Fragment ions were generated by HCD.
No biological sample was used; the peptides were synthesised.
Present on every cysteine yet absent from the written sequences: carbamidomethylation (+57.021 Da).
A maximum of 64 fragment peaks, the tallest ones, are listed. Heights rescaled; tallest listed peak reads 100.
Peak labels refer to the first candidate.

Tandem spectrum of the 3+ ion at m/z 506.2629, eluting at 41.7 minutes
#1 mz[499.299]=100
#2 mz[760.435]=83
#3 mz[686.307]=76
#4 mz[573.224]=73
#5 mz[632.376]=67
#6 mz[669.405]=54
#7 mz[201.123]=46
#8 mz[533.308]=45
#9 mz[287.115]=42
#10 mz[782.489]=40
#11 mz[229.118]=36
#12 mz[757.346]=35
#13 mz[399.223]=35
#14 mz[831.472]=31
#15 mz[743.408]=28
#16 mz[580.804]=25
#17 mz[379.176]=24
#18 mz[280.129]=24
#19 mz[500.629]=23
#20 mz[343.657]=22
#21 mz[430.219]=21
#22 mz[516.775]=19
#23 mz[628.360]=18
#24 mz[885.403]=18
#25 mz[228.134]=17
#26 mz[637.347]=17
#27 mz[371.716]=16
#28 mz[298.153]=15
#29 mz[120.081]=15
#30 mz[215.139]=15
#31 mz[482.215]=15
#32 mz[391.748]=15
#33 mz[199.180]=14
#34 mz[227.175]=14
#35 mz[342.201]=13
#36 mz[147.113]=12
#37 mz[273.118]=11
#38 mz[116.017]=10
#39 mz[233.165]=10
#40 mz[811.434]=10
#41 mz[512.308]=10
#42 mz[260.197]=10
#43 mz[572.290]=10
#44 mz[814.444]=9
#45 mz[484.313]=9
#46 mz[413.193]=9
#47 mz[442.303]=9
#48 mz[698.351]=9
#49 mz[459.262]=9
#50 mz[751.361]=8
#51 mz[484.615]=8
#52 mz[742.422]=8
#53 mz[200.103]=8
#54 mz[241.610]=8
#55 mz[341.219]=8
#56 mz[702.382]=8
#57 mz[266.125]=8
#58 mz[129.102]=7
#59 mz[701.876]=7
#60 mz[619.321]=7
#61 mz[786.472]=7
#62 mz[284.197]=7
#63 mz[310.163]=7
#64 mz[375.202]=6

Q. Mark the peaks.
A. y(1)+ +K = 147.113, y(2)+ +I = 260.197, y(4)+ +SW = 533.308, y(5)+ +V = 632.376, y(6)+ +Q = 760.435, y(7)+ +A = 831.472, b(2)+ +HQ = 266.125, b(3)+ +F = 413.193, b(4)+ +C = 573.224, b(4)++ = 287.115, b(5)+ +L = 686.307, b(5)++ = 343.657, b(6)+ +A = 757.346, b(6)++ = 379.176, b(7)+ +Q = 885.403, y(1)-H2O+ = 129.102, y(6)-H2O+ = 742.422, y(6)-NH3+ = 743.408, y(6)-H2O++ = 371.716, y(7)-NH3+ = 814.444, internal AQ = 200.103, internal QV = 228.134, imm F = 120.081

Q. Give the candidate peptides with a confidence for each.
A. HQFCLAQVSWIK
How sure: high

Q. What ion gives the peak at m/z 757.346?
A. The peak at m/z 757.346 is b(6)+: the first 6 residues (HQFCLA), charge 1+.

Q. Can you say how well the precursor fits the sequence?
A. Theoretical m/z = 506.2625, thus error = +0.8 ppm.